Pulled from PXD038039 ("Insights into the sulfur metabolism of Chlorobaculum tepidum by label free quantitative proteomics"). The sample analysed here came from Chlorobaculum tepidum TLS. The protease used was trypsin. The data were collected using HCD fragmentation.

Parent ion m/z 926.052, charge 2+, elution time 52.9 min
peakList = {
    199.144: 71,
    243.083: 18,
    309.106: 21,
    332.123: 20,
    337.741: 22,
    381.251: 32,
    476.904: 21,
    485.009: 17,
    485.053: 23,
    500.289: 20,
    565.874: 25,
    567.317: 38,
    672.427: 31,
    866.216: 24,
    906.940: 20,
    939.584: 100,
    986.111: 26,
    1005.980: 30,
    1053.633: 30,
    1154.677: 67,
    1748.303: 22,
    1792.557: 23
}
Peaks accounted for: 939.58 is y9, 199.14 is b2, 1154.68 is y11, 567.32 is int. PGLIAD, 381.25 is int. PGLI, 672.43 is y6, 1053.63 is y10
Sequence: VVIGSAAVTNPGLIADLLK (fairly high, 90%)
PTMs: none
Elemental formula: C84H147N21O25
Calculated mass: 1850.0877 Da
Matched intensity: 53%
Protein's organism: Chlorobaculum tepidum
Neutral mass: 1850.089 Da
Residues whose order the peaks leave open: I3-V8, P11-L13, I14-K19